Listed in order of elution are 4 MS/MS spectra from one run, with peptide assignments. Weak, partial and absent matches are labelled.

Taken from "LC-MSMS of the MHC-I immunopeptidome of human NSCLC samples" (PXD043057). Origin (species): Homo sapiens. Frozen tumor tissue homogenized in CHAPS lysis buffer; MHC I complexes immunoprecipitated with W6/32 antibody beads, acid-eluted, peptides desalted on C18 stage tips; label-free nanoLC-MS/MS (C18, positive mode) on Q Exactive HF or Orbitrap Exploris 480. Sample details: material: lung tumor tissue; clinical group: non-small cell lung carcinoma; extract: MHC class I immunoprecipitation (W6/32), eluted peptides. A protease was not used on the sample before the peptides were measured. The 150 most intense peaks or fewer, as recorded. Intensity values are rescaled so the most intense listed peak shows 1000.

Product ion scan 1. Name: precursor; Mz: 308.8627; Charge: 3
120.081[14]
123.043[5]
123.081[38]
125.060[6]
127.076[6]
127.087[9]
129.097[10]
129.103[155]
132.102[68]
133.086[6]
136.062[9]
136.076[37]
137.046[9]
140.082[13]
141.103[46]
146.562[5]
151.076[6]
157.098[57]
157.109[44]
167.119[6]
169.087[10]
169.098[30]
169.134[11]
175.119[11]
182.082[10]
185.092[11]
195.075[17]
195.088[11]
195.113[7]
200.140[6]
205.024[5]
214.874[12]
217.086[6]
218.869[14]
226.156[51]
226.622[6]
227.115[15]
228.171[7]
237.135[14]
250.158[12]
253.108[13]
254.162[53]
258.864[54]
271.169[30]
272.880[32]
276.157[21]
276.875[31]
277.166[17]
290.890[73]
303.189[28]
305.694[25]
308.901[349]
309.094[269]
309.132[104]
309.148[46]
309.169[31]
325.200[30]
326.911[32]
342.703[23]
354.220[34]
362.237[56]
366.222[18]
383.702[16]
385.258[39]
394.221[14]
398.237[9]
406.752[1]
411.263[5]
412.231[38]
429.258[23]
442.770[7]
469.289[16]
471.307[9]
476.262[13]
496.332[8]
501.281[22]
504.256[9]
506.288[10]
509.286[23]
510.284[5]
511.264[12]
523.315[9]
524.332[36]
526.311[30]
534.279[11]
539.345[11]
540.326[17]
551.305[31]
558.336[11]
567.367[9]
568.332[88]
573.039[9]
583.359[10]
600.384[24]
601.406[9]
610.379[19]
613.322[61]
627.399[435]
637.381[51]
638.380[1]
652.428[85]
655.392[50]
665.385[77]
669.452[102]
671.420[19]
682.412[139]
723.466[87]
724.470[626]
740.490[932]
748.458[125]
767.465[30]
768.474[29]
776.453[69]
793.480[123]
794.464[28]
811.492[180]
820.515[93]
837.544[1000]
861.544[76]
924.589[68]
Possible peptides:
1. SPAKRPRL (confidence 95%)
From protein: RRP12-like protein (RRP12, Q5JTH9)
Organism: Homo sapiens
Peak annotations: 132.102 [y1 +L], 385.258 [y3 +PR], 669.452 [y5 +KR], 740.490 [y6 +A], 837.544 [y7 +P], 185.092 [b2 +SP], 540.326 [b5 +AKR], 637.381 [b6 +P], 793.480 [b7 +R], 524.332 [y4-NH3], 652.428 [y5-NH3], 723.466 [y6-NH3], 362.237 [y6-NH3++], 820.515 [y7-NH3], 776.453 [b7-NH3], 157.098 [a2], 303.189 [parent-NH3+++], 141.103 [int. PA-CO], 169.098 [int. PA], 200.140 [int. AK], 638.380 [b6 isotope]
Looks chimeric with: RPASRPKL (3+, m/z 308.86): 254.162 [b2], 325.200 [b3], 412.231 [b4], 568.332 [b5], 600.384 [y5], 665.385 [b6], 671.420 [y6], 768.474 [y7]

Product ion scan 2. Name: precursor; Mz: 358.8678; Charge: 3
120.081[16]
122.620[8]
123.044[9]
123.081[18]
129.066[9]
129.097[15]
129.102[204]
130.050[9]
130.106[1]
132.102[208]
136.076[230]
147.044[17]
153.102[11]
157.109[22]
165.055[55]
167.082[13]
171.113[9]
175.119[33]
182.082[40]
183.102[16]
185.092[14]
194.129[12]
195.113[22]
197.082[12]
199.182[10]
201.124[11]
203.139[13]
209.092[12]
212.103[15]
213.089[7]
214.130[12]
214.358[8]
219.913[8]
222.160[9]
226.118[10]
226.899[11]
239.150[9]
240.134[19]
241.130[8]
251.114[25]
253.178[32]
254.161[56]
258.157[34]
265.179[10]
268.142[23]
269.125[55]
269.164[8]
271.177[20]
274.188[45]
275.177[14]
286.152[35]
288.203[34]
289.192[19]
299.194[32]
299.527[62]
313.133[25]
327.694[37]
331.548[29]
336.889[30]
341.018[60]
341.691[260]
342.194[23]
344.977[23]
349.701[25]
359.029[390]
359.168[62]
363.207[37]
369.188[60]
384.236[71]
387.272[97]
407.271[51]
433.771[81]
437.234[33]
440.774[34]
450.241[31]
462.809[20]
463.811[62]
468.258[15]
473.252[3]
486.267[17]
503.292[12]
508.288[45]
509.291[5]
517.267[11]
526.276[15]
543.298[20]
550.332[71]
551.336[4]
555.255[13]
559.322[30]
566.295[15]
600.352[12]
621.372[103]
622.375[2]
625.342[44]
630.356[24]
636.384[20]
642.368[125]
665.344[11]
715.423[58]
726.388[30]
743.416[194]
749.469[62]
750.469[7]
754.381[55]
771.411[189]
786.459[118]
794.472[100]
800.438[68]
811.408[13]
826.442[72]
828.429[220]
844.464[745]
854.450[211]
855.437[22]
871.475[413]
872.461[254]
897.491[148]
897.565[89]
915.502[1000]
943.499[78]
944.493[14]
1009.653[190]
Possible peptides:
1. ERLSRETAL (confidence 98%)
Peak annotations: 132.102 [y1 +L], 203.139 [y2 +A], 286.152 [b2 +ER], 486.267 [b4 +LS], 642.368 [b5 +R], 771.411 [b6 +E], 872.461 [b7 +T], 943.499 [b8 +A], 268.142 [b2-H2O], 269.125 [b2-NH3], 468.258 [b4-H2O], 625.342 [b5-NH3], 754.381 [b6-NH3], 854.450 [b7-H2O], 855.437 [b7-NH3], 258.157 [a2], 743.416 [a6], 844.464 [a7], 915.502 [a8]
Looks chimeric with: RPDGEKKAYVRL (4+, m/z 358.71): 254.161 [b2], 288.203 [y2], 369.188 [b3], 387.272 [y3], 550.332 [y4], 555.255 [b5], 621.372 [y5], 749.469 [y6]

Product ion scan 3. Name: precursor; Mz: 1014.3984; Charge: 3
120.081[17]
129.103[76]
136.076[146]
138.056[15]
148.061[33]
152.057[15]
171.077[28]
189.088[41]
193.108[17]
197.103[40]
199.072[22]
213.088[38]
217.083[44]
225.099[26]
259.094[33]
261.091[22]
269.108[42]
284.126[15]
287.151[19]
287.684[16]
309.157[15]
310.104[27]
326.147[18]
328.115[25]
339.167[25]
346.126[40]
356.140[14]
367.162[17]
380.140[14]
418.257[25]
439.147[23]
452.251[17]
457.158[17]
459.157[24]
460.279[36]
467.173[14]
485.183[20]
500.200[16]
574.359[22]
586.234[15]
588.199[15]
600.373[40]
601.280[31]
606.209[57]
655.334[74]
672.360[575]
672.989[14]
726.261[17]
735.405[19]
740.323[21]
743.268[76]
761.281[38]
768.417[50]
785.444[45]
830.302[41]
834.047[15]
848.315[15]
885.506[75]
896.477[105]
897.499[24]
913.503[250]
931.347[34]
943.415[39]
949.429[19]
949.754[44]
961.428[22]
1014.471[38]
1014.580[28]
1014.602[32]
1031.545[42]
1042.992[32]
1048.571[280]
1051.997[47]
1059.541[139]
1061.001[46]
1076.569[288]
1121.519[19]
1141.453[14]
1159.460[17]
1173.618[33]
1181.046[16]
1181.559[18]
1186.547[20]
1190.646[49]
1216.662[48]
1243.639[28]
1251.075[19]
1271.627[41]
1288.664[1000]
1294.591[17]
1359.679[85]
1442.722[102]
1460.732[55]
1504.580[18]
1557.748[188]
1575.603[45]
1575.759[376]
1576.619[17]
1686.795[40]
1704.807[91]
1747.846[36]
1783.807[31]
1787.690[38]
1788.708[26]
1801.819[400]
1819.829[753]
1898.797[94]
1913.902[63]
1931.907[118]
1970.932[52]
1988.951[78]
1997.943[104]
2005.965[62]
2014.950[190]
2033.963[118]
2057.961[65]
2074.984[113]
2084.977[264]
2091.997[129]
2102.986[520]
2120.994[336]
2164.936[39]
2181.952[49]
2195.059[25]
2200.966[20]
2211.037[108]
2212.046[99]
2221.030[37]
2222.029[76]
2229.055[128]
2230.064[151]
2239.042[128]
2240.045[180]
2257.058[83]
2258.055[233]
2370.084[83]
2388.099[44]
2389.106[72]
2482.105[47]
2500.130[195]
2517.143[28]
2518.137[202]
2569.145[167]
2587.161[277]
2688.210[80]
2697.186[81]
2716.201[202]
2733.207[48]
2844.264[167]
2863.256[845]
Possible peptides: unidentified

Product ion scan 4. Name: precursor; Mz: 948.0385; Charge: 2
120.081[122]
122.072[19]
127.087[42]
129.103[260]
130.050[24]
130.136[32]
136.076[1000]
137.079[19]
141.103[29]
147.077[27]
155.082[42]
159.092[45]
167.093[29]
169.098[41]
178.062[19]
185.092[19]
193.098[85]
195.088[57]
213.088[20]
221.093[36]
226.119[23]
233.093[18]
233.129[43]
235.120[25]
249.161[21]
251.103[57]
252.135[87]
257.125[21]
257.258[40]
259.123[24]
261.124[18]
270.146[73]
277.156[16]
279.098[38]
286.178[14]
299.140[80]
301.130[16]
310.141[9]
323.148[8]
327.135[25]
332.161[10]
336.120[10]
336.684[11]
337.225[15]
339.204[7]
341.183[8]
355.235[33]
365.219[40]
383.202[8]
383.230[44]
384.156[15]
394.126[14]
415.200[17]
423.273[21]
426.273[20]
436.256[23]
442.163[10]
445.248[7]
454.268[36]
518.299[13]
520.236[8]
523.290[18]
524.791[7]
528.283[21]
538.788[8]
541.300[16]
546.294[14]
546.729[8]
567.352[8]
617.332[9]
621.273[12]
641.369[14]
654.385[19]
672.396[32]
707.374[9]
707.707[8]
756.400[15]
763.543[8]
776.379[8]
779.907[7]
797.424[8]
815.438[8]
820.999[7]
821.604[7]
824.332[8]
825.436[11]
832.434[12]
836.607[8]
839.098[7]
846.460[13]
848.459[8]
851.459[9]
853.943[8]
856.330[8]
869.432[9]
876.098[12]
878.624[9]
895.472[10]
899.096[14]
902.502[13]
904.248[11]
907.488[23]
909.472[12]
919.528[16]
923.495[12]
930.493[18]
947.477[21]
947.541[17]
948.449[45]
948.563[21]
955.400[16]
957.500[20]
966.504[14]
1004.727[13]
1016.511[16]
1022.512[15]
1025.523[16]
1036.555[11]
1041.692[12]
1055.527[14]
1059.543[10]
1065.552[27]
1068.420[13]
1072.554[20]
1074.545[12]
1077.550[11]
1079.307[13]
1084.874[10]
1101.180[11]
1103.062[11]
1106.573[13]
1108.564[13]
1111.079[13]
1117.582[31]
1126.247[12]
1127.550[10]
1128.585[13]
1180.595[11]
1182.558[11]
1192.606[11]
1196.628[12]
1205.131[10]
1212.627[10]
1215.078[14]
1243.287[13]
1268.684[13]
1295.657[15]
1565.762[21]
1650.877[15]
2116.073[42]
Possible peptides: unknown